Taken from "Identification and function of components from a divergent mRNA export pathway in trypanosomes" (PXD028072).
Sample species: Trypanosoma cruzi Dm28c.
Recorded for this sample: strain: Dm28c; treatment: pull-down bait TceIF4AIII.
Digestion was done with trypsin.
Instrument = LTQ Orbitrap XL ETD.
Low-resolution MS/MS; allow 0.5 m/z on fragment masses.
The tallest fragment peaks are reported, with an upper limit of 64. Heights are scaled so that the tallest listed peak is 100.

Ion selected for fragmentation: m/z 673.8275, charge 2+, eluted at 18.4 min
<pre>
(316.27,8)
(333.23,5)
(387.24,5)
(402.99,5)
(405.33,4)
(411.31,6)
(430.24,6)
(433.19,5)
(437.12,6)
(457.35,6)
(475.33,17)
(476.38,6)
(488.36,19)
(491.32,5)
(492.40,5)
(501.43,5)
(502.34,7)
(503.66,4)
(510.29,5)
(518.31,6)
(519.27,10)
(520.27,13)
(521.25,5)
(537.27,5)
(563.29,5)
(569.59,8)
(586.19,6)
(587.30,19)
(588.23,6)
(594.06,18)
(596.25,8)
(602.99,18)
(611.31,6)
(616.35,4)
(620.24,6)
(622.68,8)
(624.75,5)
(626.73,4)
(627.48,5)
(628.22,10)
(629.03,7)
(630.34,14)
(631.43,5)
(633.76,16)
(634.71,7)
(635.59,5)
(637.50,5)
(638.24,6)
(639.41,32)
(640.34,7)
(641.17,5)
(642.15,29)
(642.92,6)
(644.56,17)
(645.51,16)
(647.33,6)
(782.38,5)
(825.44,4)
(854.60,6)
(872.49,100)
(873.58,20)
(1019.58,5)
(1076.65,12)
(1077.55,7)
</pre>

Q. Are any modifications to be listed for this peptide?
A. Yes, namely oxidation on M5.

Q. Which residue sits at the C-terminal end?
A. Arginine (R)

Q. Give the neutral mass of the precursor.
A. Evaluating 2 × (m/z − 1.00728) gives 1345.640 Da.

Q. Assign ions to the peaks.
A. 488.36 -> y4, 587.30 -> y5 +V, 872.49 -> y8 +PTS, 1019.58 -> y9 +M[Oxidation], 1076.65 -> y10 +G, 602.99 -> y11(2+) +Q, 475.33 -> b5, 854.60 -> y8-18, 594.06 -> y11-18(2+), 457.35 -> b5-18, 476.38 -> b5 M+1, 588.23 -> y5 M+1, 873.58 -> y8 M+1, 1077.55 -> y10 M+1

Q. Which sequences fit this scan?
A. AAQGM[Oxidation]PTSVQNAR (confident)

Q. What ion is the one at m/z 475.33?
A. m/z 475.33 is due to b5, that is, the first 5 residues (AAQGM), charge 1+.